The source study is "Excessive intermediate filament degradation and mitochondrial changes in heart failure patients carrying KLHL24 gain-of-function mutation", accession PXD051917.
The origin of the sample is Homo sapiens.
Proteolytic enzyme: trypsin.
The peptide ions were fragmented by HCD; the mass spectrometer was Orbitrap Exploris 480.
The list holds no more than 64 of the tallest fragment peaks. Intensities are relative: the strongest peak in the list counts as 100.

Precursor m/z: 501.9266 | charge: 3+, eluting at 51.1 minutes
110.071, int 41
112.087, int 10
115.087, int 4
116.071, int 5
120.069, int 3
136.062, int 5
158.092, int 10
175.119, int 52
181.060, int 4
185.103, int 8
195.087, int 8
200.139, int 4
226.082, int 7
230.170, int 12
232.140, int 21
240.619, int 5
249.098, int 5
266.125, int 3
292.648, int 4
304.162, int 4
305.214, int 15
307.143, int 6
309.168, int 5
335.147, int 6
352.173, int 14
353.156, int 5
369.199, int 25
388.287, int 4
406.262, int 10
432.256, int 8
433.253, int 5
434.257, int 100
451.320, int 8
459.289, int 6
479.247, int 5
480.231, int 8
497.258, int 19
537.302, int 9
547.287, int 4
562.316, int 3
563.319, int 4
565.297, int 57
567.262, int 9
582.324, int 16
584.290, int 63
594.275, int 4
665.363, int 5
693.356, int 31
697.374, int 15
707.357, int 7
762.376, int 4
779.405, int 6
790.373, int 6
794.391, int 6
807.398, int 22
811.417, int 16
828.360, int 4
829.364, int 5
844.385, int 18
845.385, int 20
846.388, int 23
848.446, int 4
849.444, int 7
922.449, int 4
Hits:
1) [+304.2071]-EMQNLSQHGR (prob. 99%)
Modifications: a TMTpro tag on the N-terminus
Molecular formula: C55[13C]7H103N19[15N]2O20S
Bonds covered: 9 of 9
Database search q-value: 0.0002
Organism: Homo sapiens
Observed mass: 1502.758 Da
Fragment annotation: y1 = 175.119; y2 = 232.140; y3 = 369.199; y3++ = 185.103; y4 = 497.258; y5 = 584.290; y5++ = 292.648; y6 = 697.374; y7 = 811.417; b1 = 434.257; b2 = 565.297; b3 = 693.356; b4 = 807.398; y1-NH3 = 158.092; y3-NH3 = 352.173; y4-H2O = 479.247; y4-NH3 = 480.231; y4-NH3++ = 240.619; y5-NH3 = 567.262; y7-NH3 = 794.391; y8-NH3 = 922.449; b2-H2O = 547.287; b4-NH3 = 790.373; a1 = 406.262; a2 = 537.302; a3 = 665.363; a4 = 779.405; internal HG = 195.087; internal QH = 266.125; internal SQH-H2O = 335.147; internal SQH = 353.156; imm. H = 110.071; imm. R-NH3 = 112.087; cleaved tag = 305.214